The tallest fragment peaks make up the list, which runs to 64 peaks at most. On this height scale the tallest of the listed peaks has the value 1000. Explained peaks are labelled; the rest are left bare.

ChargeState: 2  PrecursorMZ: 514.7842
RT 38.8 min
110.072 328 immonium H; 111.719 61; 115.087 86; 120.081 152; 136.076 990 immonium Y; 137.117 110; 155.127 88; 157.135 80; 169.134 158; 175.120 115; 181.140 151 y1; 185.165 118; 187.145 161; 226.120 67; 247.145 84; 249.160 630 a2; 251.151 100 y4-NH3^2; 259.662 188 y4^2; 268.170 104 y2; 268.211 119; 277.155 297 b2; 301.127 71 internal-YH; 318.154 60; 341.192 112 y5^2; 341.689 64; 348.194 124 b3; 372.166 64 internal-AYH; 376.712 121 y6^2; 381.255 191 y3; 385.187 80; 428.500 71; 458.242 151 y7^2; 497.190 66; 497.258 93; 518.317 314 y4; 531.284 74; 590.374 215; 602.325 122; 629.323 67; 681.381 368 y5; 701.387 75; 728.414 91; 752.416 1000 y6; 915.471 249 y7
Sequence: LYAYHLSR(+6)
Confidence: 99%
Modified residues: a heavy SILAC label on R8
Elemental formula: C42[13C]6H71N13O12
Mass error: -0.8 ppm
Explained intensity: 69%
Backbone bonds with an ion: 7 of 7
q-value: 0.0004
Protein match: Dipeptidyl peptidase 3 (DPP3, Q9NY33)
Protein's organism: Homo sapiens
Order not shown by the fragments: none

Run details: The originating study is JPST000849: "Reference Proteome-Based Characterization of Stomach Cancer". Organism: Homo sapiens. The sample: strain: SNU-1; material: cells; health: stomach cancer; fraction: fraction 7. Proteins were subjected to digestion with trypsin. How were the spectra acquired? On Q Exactive, using HCD.